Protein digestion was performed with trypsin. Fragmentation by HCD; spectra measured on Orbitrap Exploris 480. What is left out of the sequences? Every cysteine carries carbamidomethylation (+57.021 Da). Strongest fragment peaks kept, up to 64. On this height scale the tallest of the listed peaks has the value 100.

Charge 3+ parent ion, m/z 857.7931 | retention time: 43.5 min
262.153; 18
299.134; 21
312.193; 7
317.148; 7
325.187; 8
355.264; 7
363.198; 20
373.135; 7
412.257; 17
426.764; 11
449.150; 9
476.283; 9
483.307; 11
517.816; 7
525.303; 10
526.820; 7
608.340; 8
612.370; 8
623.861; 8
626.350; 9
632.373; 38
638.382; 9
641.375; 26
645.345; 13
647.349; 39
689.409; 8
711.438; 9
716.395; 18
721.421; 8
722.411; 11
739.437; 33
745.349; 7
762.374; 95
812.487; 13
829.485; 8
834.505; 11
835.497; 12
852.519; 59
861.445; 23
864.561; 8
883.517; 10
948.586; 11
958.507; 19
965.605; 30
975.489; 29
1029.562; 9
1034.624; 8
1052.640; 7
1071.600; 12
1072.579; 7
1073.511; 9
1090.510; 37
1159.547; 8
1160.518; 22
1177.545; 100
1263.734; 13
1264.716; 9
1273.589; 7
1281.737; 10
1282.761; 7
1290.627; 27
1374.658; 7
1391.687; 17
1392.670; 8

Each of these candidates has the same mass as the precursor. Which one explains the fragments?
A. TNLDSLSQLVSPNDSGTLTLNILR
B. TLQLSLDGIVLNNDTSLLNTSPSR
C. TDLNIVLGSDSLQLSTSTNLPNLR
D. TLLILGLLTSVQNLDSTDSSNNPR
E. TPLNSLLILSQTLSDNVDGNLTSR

The answer is E. Matching the b and y ions to the spectrum gives 0 for A, 2 for B, 2 for C, 0 for D and 18 for E.

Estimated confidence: confident
Peak identities: y2 (262.153) | internal SQT-H2O (299.134) | b3 (312.193) | internal SQT (317.148) | internal PLN (325.187) | y3 (363.198) | y4 (476.283) | internal PLNSL (525.303) | b6-H2O (608.340) | b6 (626.350) | y6 (647.349) | a7 (711.438) | b7-H2O (721.421) | b7-NH3 (722.411) | b7 (739.437) | y7-NH3 (745.349) | y7 (762.374) | b8-H2O (834.505) | b8-NH3 (835.497) | b8 (852.519) | y8 (861.445) | b9-NH3 (948.586) | b9 (965.605) | y9 (975.489) | b10-H2O (1034.624) | b10 (1052.640) | y10 (1090.510) | y11-H2O (1159.547) | y11-NH3 (1160.518) | y11 (1177.545) | b12-H2O (1263.734) | b12-NH3 (1264.716) | y12-NH3 (1273.589) | b12 (1281.737) | y12 (1290.627) | y13-NH3 (1374.658) | y13 (1391.687)